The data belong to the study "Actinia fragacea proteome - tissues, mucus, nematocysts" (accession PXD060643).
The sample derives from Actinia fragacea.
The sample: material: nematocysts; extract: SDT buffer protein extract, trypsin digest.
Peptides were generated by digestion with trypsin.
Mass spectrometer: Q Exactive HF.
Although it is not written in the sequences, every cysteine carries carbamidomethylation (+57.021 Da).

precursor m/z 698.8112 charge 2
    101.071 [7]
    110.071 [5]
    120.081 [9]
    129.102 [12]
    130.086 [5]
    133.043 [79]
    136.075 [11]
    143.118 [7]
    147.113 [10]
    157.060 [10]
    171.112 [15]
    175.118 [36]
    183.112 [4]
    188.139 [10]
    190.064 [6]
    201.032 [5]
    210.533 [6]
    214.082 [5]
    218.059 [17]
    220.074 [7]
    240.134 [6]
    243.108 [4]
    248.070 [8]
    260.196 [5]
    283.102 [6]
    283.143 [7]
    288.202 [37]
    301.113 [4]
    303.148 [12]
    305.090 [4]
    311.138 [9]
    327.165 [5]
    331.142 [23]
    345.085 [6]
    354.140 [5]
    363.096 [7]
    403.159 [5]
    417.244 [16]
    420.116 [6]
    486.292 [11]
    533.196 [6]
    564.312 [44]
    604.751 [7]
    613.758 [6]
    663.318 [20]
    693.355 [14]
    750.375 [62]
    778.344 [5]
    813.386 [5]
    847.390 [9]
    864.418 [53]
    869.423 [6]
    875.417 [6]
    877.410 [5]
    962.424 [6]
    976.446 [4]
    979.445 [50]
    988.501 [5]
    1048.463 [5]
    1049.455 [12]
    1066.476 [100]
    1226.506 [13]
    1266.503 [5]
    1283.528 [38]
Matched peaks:
F immonium: 120.081
C(cam) immonium: 133.043
a2: 143.118
b2: 171.112
y1: 175.118
int. GC-28: 190.064
int. GC: 218.059
int. CS-28: 220.074
int. CS: 248.070
int. NGE-18: 283.102
y2: 288.202
int. NGE: 301.113
a3: 303.148
int. GCS: 305.090
b3: 331.142
int. CSD-18: 345.085
int. CSD: 363.096
y3: 417.244
int. GCSD: 420.116
b5: 533.196
y4: 564.312
y10-18^2+: 604.751
y10^2+: 613.758
y5: 693.355
y6: 750.375
y7-17: 847.390
y7: 864.418
y8-17: 962.424
y8: 979.445
y9-18: 1048.463
y9-17: 1049.455
y9: 1066.476
y10: 1226.506
y11-17: 1266.503
y11: 1283.528
Hits:
1. LGCSDNGEFEIR: confident
Elemental formula: C57H89N17O22S; Precursor mass error: -0.7 ppm; Share of listed intensity explained: 78%; Backbone bonds with an ion: 11 of 11; Measured neutral mass: 1395.608 Da